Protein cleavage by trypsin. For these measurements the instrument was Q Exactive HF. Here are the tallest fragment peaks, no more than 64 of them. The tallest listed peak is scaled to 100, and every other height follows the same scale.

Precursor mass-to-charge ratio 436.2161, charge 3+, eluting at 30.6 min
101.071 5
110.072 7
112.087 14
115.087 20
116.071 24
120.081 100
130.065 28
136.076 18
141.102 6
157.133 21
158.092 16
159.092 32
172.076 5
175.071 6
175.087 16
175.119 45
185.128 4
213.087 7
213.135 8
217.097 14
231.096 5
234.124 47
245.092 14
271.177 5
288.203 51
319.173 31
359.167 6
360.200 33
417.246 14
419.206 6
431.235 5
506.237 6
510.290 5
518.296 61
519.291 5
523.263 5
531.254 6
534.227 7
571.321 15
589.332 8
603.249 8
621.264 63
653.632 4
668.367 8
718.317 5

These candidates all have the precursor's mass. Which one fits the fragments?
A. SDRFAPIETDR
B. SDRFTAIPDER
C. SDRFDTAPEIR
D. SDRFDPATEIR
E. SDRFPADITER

Option D, SDRFDPATEIR.

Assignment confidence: very high, 99%
Fragment annotation: 112.087 (Imm-R-NH3) | 120.081 (Imm-F) | 158.092 (y(1)-NH3) | 175.071 (a(2)) | 175.119 (y(1)) | 213.087 (int. DP) | 231.096 (int. TE) | 271.177 (y(2)-NH3) | 288.203 (y(2)) | 359.167 (b(3)) | 417.246 (y(3)) | 419.206 (int. DRF) | 506.237 (b(4)) | 518.296 (y(4)) | 571.321 (y(5)-H2O) | 589.332 (y(5)) | 603.249 (b(5)-H2O) | 621.264 (b(5)) | 668.367 (y(6)-H2O) | 718.317 (b(6))